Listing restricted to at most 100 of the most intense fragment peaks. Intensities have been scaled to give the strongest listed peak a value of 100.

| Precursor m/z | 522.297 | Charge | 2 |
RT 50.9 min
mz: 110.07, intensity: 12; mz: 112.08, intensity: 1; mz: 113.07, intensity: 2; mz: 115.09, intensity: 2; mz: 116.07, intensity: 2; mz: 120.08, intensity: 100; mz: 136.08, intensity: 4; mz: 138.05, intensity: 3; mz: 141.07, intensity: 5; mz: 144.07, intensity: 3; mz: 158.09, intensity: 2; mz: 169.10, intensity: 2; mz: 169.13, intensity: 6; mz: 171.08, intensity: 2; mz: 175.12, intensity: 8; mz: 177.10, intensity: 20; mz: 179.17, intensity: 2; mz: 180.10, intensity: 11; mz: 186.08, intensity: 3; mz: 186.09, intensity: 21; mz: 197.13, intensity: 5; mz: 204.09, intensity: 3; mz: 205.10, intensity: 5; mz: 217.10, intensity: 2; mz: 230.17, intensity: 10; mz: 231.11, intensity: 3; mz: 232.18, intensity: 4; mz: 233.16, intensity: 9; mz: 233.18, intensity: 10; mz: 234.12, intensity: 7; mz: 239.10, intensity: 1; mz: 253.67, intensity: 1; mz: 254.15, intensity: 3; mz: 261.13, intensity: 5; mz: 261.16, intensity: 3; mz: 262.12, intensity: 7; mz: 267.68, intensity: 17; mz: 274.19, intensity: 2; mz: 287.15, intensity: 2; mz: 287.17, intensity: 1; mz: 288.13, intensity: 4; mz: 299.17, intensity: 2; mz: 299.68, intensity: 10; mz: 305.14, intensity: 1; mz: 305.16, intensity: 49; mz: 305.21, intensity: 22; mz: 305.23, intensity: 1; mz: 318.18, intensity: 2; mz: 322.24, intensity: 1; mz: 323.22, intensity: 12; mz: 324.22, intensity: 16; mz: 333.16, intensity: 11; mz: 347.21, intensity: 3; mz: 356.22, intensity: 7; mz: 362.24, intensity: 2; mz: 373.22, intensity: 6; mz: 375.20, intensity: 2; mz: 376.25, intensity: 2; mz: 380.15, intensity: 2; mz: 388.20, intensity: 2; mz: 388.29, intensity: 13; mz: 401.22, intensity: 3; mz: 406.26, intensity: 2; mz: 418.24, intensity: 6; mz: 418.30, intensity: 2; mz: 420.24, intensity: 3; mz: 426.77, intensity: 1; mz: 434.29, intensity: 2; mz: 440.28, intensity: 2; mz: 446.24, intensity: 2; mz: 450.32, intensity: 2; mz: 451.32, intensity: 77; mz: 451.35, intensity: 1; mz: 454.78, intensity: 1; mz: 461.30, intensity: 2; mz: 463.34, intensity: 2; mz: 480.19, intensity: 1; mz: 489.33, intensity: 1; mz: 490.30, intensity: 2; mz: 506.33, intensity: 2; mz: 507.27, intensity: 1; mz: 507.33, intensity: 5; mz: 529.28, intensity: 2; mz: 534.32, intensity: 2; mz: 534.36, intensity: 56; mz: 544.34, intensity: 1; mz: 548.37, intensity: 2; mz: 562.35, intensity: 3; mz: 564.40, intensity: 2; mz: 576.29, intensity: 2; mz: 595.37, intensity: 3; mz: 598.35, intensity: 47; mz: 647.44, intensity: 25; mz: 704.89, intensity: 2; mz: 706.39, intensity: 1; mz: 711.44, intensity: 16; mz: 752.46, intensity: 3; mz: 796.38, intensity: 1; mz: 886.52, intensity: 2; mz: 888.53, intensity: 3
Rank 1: AGGFLM[+15.9949]K[+304.2071] (0.95)
Protein's organism: Homo sapiens
Observed mass: 1042.579 Da
Stretches of unproven order: A1-G3
Assigned peaks:
m/z 120.08: F immonium
m/z 158.09: a3
m/z 186.09: b3
m/z 262.12: int GGF
m/z 305.16: a4
m/z 305.21: intact tag
m/z 318.18: int GFL
m/z 333.16: b4
m/z 375.20: int GGFL
m/z 418.24: a5
m/z 434.29: y1-NH3
m/z 446.24: b5
m/z 451.32: y1
m/z 490.30: parent-CH4SO(2+)
m/z 529.28: b6-CH4SO
m/z 534.36: y2-CH4SO
m/z 598.35: y2
m/z 647.44: y3-CH4SO
m/z 711.44: y3

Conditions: The sample is from Homo sapiens. Proteolysis: trypsin. Fragmentation by HCD; spectra measured on Orbitrap Exploris 480.